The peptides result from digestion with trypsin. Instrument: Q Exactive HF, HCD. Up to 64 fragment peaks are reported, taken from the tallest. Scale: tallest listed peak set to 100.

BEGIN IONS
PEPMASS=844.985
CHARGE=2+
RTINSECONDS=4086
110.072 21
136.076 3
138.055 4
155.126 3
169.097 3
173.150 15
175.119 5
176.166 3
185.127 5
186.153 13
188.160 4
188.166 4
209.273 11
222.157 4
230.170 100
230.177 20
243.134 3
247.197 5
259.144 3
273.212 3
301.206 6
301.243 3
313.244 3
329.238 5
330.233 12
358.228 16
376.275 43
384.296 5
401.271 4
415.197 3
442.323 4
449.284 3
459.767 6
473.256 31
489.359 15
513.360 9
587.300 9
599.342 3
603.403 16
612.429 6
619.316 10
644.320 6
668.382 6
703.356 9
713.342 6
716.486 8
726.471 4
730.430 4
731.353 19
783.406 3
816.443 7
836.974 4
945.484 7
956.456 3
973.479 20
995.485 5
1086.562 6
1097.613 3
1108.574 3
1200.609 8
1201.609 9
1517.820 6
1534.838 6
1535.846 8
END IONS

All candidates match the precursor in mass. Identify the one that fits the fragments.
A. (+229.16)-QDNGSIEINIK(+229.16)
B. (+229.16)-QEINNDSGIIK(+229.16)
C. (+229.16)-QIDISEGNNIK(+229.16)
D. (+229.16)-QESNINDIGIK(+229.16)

A; (+229.16)-QDNGSIEINIK(+229.16). Match counts for b and y ions: 12 for A, 4 for B, 6 for C and 4 for D.

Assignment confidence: 0.99
Peak labels:
- 230.170: cleaved tag
- 330.233: a1
- 358.228: b1
- 376.275: y1
- 473.256: b2
- 489.359: y2
- 587.300: b3
- 603.403: y3
- 644.320: b4
- 703.356: a5
- 713.342: b5-18
- 716.486: y4
- 731.353: b5
- 945.484: a7
- 956.456: b7-17
- 973.479: b7
- 1086.562: b8
- 1200.609: b9
- 1201.609: b9 M+1